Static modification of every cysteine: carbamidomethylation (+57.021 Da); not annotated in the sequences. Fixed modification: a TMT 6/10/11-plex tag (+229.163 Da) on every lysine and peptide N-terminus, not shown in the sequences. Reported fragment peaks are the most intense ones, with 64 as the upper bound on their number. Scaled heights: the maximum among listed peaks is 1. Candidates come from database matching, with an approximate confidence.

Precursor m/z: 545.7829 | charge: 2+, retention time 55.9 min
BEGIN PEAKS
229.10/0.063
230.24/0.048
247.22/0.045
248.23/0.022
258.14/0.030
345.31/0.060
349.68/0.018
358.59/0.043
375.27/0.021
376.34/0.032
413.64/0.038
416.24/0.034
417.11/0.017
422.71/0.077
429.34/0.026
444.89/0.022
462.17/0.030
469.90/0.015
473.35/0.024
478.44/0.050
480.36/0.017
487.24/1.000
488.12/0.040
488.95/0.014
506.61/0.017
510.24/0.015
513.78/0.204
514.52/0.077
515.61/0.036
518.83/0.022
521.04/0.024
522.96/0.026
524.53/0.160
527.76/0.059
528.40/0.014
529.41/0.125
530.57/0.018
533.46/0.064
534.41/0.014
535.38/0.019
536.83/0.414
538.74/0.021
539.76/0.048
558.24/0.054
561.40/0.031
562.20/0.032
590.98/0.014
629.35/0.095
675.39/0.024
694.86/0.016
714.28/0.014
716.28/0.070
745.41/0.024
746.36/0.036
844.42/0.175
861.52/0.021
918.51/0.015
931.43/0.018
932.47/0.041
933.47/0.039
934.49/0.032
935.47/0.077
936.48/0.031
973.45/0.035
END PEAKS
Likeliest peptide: GAAEASQEV
Estimated confidence: 0.99
Chemical formula: C42[13C]4H76N11[15N]O18; Calculated monoisotopic mass: 1089.5505 Da; Precursor mass error: +0.7 ppm; Intensity explained: 24%; Backbone bonds with an ion: 6 of 8; Protein match: Histone H2A (PAPYR_2295, A0ABQ8UQ26); Position in protein: 177-185; Residues the ladder does not order: G1-A3
Assignments: y2-H2O (229.10), y2 (247.22), y3 (375.27), b3 (429.34), y4 (462.17), parent-H2O++ (536.83), b4 (558.24), b5 (629.35), b7 (844.42), b8 (973.45)

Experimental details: Species: Paratrimastix pyriformis. Recorded for this sample: material: cells; tmt channels: differential centrifugation subcellular fractions (LOPIT). Proteolysis: trypsin. Note that the data were acquired on Orbitrap Fusion with CID fragmentation. Fragment masses are of low resolution, good to about 0.5 m/z.